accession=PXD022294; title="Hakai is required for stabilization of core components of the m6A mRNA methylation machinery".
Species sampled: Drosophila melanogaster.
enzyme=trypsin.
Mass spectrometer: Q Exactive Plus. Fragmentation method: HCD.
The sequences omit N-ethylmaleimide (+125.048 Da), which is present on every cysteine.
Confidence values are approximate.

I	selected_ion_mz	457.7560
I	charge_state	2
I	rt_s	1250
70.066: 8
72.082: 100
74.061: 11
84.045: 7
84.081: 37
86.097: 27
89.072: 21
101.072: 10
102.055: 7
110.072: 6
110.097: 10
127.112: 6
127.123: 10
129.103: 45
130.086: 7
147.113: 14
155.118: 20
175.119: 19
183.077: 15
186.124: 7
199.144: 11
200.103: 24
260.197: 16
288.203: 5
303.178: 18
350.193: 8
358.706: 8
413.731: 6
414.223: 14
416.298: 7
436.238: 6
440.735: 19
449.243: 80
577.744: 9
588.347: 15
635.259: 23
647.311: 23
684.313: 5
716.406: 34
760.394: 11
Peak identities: y1 +R (175.119), y2 +Q (303.178), y5 +TNE (647.311), y6 +L (760.394), b1 +(+26.02)-K (155.118), a1 (127.123), prec-NH3^2+ (449.243), immonium T (74.061), immonium E-H2O (84.045), immonium K-NH3 (84.081), immonium L/I (86.097), immonium Q (101.072), immonium E (102.055)
Peptide candidates:
#1 (+26.02)-KLTNEQR (75%)
Precursor neutral mass: 913.497 Da